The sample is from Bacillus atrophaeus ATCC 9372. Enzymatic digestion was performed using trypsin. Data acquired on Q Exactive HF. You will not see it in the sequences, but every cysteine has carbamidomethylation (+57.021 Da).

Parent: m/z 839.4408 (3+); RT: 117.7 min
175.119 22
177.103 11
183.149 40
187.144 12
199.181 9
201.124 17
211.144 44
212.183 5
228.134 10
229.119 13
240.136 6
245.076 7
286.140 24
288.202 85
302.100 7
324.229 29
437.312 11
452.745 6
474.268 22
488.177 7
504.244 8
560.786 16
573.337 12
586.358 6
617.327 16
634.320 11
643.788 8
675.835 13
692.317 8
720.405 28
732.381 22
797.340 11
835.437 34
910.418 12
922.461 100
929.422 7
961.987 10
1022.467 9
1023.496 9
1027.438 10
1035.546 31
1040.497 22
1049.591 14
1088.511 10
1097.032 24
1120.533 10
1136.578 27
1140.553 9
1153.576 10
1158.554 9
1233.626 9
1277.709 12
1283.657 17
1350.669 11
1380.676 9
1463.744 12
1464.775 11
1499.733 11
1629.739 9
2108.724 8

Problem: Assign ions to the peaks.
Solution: y1+ +R = 175.119; y2+ +I = 288.202; y4+ +AD = 474.268; y5+ +V = 573.337; y6+ +F = 720.405; y7+ +D = 835.437; y8+ +S = 922.461; y9+ +I = 1035.546; y10+ +T = 1136.578; y11+ +F = 1283.657; y13+ +TD = 1499.733; y19++ = 1040.497; y20++ +I = 1097.032; y21++ +I = 1153.576; b2+ +IP = 211.144; b3+ +I = 324.229; b4+ +I = 437.312; b12+ = 1233.626; b12++ = 617.327; y12-H2O+ = 1380.676; y20-NH3++ = 1088.511; b14-H2O+ = 1463.744; b14-H2O++ = 732.381; a2+ = 183.149; int(IS) = 201.124; int(AVG) = 228.134; int(DI) = 229.119; int(VAD) = 286.140

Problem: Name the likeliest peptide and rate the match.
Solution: IPIISAVGHETDFTISDFVADIR
Confidence: confident, 99%